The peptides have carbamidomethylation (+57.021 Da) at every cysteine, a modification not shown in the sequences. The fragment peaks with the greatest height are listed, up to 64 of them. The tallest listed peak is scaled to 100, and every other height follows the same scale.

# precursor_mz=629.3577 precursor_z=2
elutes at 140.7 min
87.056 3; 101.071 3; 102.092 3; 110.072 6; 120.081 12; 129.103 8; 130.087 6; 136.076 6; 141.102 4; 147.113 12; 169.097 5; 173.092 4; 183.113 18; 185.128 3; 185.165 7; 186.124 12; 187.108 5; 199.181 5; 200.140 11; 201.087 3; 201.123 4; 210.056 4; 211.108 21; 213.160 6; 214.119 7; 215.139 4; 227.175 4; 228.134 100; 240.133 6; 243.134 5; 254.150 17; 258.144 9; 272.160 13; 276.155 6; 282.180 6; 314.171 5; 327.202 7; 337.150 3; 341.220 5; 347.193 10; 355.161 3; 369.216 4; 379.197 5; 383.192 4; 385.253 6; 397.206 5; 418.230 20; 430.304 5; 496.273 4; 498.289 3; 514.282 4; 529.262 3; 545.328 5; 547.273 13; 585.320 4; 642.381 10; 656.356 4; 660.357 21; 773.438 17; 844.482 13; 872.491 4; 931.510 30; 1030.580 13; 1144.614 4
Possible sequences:
- LNVSAILEAAEK [0.99]
PTMs: none; Calculated monoisotopic mass: 1256.6976 Da; Bond coverage: 11 of 11; Protein match: Spindle-defective protein 5 (spd-5, P91349); Position in protein: 632-643; Order not shown by the fragments: none
Annotation: 87.056 = imm(N), 129.103 = y1-H2O, 130.087 = y1-NH3, 147.113 = y1, 169.097 = int VS-H2O, 173.092 = int EA-CO, 185.128 = int AI, 186.124 = int NV-CO, 187.108 = int VS, 199.181 = int IL-CO, 200.140 = a2, 201.087 = int EA, 211.108 = b2-NH3, 214.119 = int NV, 215.139 = int LE-CO, 227.175 = int IL, 228.134 = b2, 243.134 = int LE, 254.150 = int SAI-H2O, 258.144 = y2-H2O, 272.160 = int SAI, 276.155 = y2, 314.171 = int LEA, 327.202 = b3, 347.193 = y3, 397.206 = b4-NH3, 418.230 = y4, 529.262 = y5-H2O, 547.273 = y5, 660.357 = y6, 773.438 = y7, 844.482 = y8, 931.510 = y9, 1030.580 = y10, 1144.614 = y11

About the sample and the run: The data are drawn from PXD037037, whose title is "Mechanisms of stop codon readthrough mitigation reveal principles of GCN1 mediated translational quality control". Species listed for the study: Caenorhabditis elegans and Homo sapiens. The protein sample was treated with trypsin for digestion. For these measurements the instrument was Q Exactive HF and fragmentation was done by HCD.